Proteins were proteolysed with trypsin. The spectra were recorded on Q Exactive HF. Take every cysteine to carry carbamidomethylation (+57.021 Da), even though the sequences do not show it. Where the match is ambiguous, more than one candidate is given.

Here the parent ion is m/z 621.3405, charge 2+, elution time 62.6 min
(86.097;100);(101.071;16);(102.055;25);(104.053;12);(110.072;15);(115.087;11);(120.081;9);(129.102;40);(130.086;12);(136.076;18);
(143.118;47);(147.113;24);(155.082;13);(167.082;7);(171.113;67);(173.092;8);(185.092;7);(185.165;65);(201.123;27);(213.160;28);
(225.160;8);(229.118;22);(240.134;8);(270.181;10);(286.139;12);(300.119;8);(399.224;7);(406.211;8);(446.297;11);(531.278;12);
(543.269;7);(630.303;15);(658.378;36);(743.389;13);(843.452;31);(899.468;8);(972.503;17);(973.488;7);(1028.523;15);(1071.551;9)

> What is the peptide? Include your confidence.
VAVEGQPDSIVK
Conf.: 0.99
Also possible: n/a

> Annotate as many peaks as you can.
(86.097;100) [immonium L/I];(101.071;16) [immonium Q];(102.055;25) [immonium E];(104.053;12) [?];(110.072;15) [?];(115.087;11) [?];(120.081;9) [?];(129.102;40) [y1-H2O];(130.086;12) [y1-NH3];(136.076;18) [?];
(143.118;47) [a2];(147.113;24) [y1];(155.082;13) [?];(167.082;7) [?];(171.113;67) [b2];(173.092;8) [?];(185.092;7) [?];(185.165;65) [int(IV-CO)];(201.123;27) [int(SI)];(213.160;28) [int(IV)];
(225.160;8) [?];(229.118;22) [int(VE)];(240.134;8) [?];(270.181;10) [b3];(286.139;12) [int(VEG)];(300.119;8) [int(PDS)];(399.224;7) [b4];(406.211;8) [?];(446.297;11) [y4];(531.278;12) [?];
(543.269;7) [?];(630.303;15) [?];(658.378;36) [y6];(743.389;13) [?];(843.452;31) [y8];(899.468;8) [?];(972.503;17) [y9];(973.488;7) [?];(1028.523;15) [?];(1071.551;9) [?]

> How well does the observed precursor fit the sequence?
The m/z should be 621.3404 in theory, so the error is +0.1 ppm.

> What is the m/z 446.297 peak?
At m/z 446.297: y4, corresponding to the last 4 residues (SIVK), charge 1+.

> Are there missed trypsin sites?
Zero.

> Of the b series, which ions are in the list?
b2, b3 and b4.